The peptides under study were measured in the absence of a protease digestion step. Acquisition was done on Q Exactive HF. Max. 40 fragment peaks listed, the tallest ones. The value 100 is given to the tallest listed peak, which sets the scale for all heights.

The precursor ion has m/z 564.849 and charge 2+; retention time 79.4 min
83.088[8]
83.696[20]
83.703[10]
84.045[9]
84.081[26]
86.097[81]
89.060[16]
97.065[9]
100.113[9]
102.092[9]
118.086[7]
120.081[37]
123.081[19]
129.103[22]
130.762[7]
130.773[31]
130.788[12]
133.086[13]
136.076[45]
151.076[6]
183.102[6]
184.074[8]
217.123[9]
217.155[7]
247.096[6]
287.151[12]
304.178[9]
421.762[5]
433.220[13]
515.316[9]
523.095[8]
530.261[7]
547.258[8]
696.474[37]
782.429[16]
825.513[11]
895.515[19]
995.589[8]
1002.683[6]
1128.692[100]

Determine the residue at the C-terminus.
Valine [V].

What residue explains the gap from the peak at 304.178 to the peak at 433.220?
Measured gap 129.042 versus residue mass 129.043: a match to glutamate (E).

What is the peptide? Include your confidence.
FREPRLLVV
Posterior probability: 99%

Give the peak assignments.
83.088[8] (unknown)
83.696[20] (unknown)
83.703[10] (unknown)
84.045[9] (Imm-E-H2O)
84.081[26] (unknown)
86.097[81] (Imm-L/I)
89.060[16] (unknown)
97.065[9] (unknown)
100.113[9] (unknown)
102.092[9] (unknown)
118.086[7] (y1)
120.081[37] (Imm-F)
123.081[19] (unknown)
129.103[22] (unknown)
130.762[7] (unknown)
130.773[31] (unknown)
130.788[12] (unknown)
133.086[13] (unknown)
136.076[45] (unknown)
151.076[6] (unknown)
183.102[6] (unknown)
184.074[8] (unknown)
217.123[9] (unknown)
217.155[7] (y2)
247.096[6] (unknown)
287.151[12] (b2-NH3)
304.178[9] (b2)
421.762[5] (unknown)
433.220[13] (b3)
515.316[9] (unknown)
523.095[8] (unknown)
530.261[7] (unknown)
547.258[8] (unknown)
696.474[37] (y6)
782.429[16] (b6-NH3)
825.513[11] (y7)
895.515[19] (b7-NH3)
995.589[8] (unknown)
1002.683[6] (unknown)
1128.692[100] (precursor)